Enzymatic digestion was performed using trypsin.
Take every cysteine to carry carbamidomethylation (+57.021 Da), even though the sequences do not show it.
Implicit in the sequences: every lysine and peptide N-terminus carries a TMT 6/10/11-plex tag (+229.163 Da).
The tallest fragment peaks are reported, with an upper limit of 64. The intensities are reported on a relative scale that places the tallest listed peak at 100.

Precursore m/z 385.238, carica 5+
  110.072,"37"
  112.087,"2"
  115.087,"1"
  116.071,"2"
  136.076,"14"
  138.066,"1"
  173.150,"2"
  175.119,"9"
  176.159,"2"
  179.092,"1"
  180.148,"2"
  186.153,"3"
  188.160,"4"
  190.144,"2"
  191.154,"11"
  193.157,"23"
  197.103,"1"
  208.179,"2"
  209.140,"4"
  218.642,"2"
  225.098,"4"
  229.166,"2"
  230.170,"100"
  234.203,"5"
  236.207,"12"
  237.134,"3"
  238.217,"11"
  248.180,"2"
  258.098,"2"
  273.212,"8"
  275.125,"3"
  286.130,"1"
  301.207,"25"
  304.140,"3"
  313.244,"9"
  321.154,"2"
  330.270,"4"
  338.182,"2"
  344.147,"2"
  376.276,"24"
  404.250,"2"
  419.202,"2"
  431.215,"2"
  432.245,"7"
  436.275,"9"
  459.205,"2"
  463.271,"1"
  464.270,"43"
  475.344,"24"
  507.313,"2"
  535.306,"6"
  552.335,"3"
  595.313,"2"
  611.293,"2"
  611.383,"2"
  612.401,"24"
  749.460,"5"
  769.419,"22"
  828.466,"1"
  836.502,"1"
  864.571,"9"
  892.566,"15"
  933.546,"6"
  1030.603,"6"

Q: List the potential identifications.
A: AYAKPPSHHVK
Conf.: 99%
Close rivals: none

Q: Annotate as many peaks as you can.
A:
immonium H: 110.072
immonium Y: 136.076
internal-SH-CO: 197.103
internal-HV-CO: 209.140
internal-SH: 225.098
tag ion: 230.170
internal-HV: 237.134
a1: 273.212
internal-HH: 275.125
b1: 301.207
y1: 376.276
internal-PPSH: 419.202
a2: 436.275
b2: 464.270
y2: 475.344
a3: 507.313
b3: 535.306
y3: 612.401
y4: 749.460
y5: 836.502
a4: 864.571
b4: 892.566
y6: 933.546
y7: 1030.603

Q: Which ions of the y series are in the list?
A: y1, y2, y3, y4, y5, y6 and y7.

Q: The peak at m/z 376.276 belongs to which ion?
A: m/z 376.276 is assigned as y1, that is, the last residue (K), charge 1+.

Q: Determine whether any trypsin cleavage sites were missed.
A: It has none.